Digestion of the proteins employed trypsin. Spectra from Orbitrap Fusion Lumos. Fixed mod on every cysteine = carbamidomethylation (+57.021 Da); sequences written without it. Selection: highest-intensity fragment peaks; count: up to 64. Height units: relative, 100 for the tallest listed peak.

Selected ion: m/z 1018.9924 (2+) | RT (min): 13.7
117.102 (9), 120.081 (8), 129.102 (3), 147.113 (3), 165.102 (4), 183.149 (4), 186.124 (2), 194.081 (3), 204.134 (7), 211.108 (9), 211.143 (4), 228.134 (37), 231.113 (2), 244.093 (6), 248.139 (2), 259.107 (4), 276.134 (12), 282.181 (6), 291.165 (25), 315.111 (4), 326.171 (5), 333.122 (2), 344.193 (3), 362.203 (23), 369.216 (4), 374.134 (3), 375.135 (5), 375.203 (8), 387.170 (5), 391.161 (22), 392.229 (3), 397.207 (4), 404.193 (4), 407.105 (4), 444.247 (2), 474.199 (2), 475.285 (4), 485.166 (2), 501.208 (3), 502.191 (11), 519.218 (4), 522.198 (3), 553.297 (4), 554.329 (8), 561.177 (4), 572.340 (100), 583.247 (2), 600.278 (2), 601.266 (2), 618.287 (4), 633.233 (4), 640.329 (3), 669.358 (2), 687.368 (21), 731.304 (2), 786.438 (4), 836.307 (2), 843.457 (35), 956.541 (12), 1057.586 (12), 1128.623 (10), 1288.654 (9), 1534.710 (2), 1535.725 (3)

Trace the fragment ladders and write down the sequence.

Charge 2+ and m/z 1018.9924 put the neutral mass of the precursor at 2035.970 Da.

y ladder, starting at 19.018 for water plus a proton, read from the C-terminus:
y1 147.113: +128.095 = K
y2 204.134: +57.021 = G
y3 291.165: +87.031 = S
y4 362.203: +71.038 = A
y5 475.285: +113.082 = L/I
y6 572.340: +97.055 = P
y7 687.368: +115.028 = D
y8 786.438: +99.070 = V
y9 843.457: +57.019 = G
y10 956.541: +113.084 = L/I
y11 1057.586: +101.045 = T
y12 1128.623: +71.037 = A
y13 1288.654: +160.031 = C(+57.02)
y15 1534.710: +246.056 = a gap consistent with D + M
Delta mass, final y ion to intact peptide (MH+): 502.27 = a gap, not read here

b ladder from the N-terminus, baseline proton = 1.007:
b2 228.134: +227.127 = a gap consistent with A + R, or L/I + N, or Q + V
b3 375.203: +147.069 = F
b5 618.287: +243.084 = a gap consistent with D + Q, or E + N, or G + W

b 375.203 plus y 1534.710 differs from the neutral mass plus two protons by 128.07 = Q
b 618.287 plus y 1534.710 differs from the neutral mass plus two protons by 115.01 = D
b 618.287 plus y 1288.654 differs from the neutral mass plus two protons by 131.04 = M

Partial sequence: {227.127}FQDMCATLGVDPLASGK. Leu and Ile weigh the same, so both are written L.

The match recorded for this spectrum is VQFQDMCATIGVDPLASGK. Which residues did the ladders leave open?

VQ weighs 227.127, for the gap of 227.127.
The whole peptide comes to 2035.971 Da, against 2035.970 measured.

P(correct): 99%
Matched peaks:
120.081  imm. F
129.102  y1-H2O
147.113  y1
183.149  int PL-CO
186.124  y2-H2O
204.134  y2
211.108  b2-NH3
211.143  int PL
228.134  b2
244.093  int QD
248.139  int QF-CO
276.134  int QF
282.181  int PLA
291.165  y3
315.111  int CAT-H2O
326.171  int DPL
333.122  int CAT
344.193  y4-H2O
362.203  y4
375.135  int QDM
375.203  b3
391.161  int FQD
397.207  int DPLA
404.193  int QFQ
407.105  int DMC
475.285  y5
519.218  int QFQD
522.198  int FQDM
554.329  y6-H2O
572.340  y6
600.278  b5-H2O
601.266  b5-NH3
618.287  b5
669.358  y7-H2O
687.368  y7
786.438  y8
843.457  y9
956.541  y10
1057.586  y11
1128.623  y12
1288.654  y13
1534.710  y15
1535.725  y15 isotope